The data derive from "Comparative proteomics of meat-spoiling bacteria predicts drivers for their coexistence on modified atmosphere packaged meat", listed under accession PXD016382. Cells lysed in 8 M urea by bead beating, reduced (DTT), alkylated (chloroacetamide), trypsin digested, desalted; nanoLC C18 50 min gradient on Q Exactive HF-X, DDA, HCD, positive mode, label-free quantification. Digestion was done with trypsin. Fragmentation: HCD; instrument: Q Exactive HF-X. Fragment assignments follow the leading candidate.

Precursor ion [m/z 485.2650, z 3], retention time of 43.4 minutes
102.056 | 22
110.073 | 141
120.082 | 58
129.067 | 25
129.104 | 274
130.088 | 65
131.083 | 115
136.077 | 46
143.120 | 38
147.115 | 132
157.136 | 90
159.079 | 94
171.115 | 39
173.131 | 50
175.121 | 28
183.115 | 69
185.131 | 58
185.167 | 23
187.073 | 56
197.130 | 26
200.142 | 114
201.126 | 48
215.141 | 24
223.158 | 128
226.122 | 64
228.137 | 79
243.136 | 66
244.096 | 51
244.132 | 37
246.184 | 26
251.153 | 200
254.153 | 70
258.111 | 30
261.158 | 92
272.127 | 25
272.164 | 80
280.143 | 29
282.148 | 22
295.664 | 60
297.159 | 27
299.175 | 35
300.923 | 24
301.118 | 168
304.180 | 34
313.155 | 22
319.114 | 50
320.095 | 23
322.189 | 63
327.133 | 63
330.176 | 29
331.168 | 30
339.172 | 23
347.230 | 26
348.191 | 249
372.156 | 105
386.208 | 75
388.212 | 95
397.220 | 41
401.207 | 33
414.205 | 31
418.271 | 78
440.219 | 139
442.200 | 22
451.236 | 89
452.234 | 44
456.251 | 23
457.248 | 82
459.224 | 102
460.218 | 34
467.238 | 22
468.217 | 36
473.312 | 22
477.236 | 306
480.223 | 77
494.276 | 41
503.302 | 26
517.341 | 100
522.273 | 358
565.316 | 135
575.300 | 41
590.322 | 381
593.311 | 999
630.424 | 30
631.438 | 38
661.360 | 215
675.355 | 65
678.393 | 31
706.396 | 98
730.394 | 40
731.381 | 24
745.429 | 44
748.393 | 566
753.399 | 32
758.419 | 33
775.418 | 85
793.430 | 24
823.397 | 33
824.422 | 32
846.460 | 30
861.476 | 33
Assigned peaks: 147.115 -> y(1) +K, 261.158 -> y(2) +N, 131.083 -> y(2)++, 348.191 -> y(3) +S, 477.236 -> y(4) +E, 590.322 -> y(5) +I, 295.664 -> y(5)++, 661.360 -> y(6) +A, 748.393 -> y(7) +S, 861.476 -> y(8) +I, 251.153 -> b(2) +HI, 322.189 -> b(3) +A, 451.236 -> b(4) +E, 226.122 -> b(4)++, 522.273 -> b(5) +A, 593.311 -> b(6) +A, 297.159 -> b(6)++, 706.396 -> b(7) +I, 793.430 -> b(8) +S, 397.220 -> b(8)++, 129.104 -> y(1)-H2O, 130.088 -> y(1)-NH3, 244.132 -> y(2)-NH3, 331.168 -> y(3)-NH3, 459.224 -> y(4)-H2O, 304.180 -> b(3)-H2O, 575.300 -> b(6)-H2O, 775.418 -> b(8)-H2O, 388.212 -> b(8)-H2O++, 846.460 -> b(9)-H2O, 223.158 -> a(2), 494.276 -> a(5), 565.316 -> a(6), 157.136 -> int. IA-CO, 159.079 -> int. SA, 173.131 -> int. IS-CO, 183.115 -> int. IS-H2O, 185.131 -> int. IA, 201.126 -> int. IS, 215.141 -> int. IE-CO, 243.136 -> int. IE, 254.153 -> int. AIS-H2O, 272.127 -> int. AEA, 272.164 -> int. AIS, 401.207 -> int. SAIE, 102.056 -> E immonium, 110.073 -> H immonium
Possible peptides: {"HIAEAAISAIESNK": "99%"}
Modified residues: none
Theoretical neutral mass: 1452.7573 Da
Mass error: +10.9 ppm
Cleavages seen: 12 of 13
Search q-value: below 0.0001
Probably co-isolated: KFAGVGDM(+15.99)IVATVK, 3+, precursor 484.61. Ions: 246.184 -> y(2), 418.271 -> y(4), 503.302 -> b(5), 517.341 -> y(5), 630.424 -> y(6), 675.355 -> b(7)